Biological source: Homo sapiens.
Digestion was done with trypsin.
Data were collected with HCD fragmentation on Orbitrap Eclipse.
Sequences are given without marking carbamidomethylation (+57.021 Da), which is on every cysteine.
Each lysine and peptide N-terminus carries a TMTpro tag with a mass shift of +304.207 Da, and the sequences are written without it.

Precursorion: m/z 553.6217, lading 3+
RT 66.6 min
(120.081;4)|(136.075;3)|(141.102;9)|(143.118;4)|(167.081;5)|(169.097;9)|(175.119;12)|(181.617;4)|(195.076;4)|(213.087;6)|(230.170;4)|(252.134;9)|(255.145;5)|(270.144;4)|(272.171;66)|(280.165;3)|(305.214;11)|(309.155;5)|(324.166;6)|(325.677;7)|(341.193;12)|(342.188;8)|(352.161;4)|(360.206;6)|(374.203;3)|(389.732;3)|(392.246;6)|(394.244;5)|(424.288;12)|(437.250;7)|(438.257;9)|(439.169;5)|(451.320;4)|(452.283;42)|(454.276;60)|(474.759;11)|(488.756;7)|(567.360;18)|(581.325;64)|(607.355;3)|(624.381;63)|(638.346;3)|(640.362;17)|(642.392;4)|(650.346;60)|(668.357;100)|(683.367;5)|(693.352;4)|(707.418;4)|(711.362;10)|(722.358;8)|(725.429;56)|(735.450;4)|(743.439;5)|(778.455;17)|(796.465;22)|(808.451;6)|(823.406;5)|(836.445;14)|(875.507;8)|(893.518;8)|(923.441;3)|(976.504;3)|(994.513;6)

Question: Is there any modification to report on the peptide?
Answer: Yes. On the peptide: phosphorylation on S10.

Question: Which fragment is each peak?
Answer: 175.119 = y1+; 272.171 = y2+; 439.169 = y3+; 722.358 = y6+; 823.406 = y7+; 452.283 = b1+; 581.325 = b2+; 668.357 = b3+; 836.445 = b5+; 994.513 = b7+; 255.145 = y2-NH3+; 341.193 = y3-H3PO4+; 454.276 = y4-H3PO4+; 567.360 = y5-H3PO4+; 324.166 = y5-H2O++; 624.381 = y6-H3PO4+; 725.429 = y7-H3PO4+; 796.465 = y8-H3PO4+; 893.518 = y9-H3PO4+; 650.346 = b3-H2O+; 976.504 = b7-H2O+; 424.288 = a1+; 640.362 = a3+; 808.451 = a5+; 141.102 = internal PA-CO; 169.097 = internal PA; 252.134 = internal PAT-H2O; 270.144 = internal PAT; 120.081 = immonium F; 305.214 = tag ion

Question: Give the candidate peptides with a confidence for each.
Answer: FESPATGILS[Phospho]PR
Confidence: 99%

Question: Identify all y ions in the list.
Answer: y1, y2, y3, y6 and y7.